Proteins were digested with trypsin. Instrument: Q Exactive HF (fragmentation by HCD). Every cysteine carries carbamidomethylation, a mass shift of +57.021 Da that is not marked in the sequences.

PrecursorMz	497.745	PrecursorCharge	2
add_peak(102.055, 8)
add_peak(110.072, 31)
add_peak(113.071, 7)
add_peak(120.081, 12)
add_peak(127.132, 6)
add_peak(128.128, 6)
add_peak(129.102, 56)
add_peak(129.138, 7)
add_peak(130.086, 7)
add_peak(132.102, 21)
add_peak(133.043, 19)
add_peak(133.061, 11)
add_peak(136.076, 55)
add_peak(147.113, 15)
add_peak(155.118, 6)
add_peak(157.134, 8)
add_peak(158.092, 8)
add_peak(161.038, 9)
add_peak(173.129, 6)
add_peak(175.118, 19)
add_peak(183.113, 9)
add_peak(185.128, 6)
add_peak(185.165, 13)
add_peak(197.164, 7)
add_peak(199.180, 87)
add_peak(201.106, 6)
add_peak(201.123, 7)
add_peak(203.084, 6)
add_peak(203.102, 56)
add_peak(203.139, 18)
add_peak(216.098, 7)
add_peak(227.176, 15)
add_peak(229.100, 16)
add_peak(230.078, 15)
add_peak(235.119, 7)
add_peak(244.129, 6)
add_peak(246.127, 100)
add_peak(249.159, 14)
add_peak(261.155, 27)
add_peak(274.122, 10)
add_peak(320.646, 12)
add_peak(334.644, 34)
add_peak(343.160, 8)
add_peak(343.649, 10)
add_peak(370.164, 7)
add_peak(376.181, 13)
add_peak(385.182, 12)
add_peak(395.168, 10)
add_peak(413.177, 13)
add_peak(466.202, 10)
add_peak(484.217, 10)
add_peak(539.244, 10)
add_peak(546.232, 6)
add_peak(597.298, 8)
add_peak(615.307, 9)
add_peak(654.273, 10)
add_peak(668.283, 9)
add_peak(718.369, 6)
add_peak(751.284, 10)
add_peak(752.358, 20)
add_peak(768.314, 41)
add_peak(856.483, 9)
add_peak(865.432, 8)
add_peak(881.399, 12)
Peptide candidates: {"LLNDYDNK": "99%"}
Modified residues: none
Elemental formula: C43H67N11O16
Bonds covered: 7 of 7
Stretches of unproven order: none
Labelled peaks: [(147.113, "y1"), (261.155, "y2"), (376.181, "y3"), (539.244, "y4"), (654.273, "y5"), (768.314, "y6"), (881.399, "y7"), (227.176, "b2"), (129.102, "y1-H2O"), (130.086, "y1-NH3"), (244.129, "y2-NH3"), (751.284, "y6-NH3"), (199.180, "a2"), (343.160, "int LND"), (136.076, "Y immonium")]